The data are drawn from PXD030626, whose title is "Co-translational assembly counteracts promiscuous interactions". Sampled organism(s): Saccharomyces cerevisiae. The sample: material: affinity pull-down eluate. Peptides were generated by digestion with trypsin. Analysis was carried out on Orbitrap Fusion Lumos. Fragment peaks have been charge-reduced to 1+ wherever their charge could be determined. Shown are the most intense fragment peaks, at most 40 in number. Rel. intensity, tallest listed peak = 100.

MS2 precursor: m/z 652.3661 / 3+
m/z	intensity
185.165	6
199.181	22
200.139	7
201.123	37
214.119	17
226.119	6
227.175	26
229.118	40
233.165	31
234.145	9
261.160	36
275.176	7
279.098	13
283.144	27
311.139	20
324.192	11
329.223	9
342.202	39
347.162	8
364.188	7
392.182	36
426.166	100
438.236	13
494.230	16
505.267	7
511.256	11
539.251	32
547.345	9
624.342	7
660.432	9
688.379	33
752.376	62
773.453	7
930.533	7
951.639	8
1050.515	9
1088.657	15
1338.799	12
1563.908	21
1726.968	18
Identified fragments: 234.145 y2; 547.345 y5; 660.432 y6; 1088.657 y10; 1338.799 y12; 1563.908 y14; 1726.968 y15; 229.118 b2; 392.182 b3; 773.453 y14-H2O^2+; 201.123 a2; 364.188 a3; 324.192 int(IEV-H2O); 342.202 int(IEV)
Proposed peptide: VEYPQHLSIEVISLLSK
Probability: 90%
Mods: none; Mass error: -0.5 ppm; Matched intensity: 33%; Protein match: Serine/threonine protein kinase KIN1 (KIN1, P13185); Species: Saccharomyces cerevisiae; Precursor neutral mass: 1954.076 Da; Residues the ladder does not order: V1-E2, P4-Q5, H6-L7, S8-V11, S13-L15, S16-K17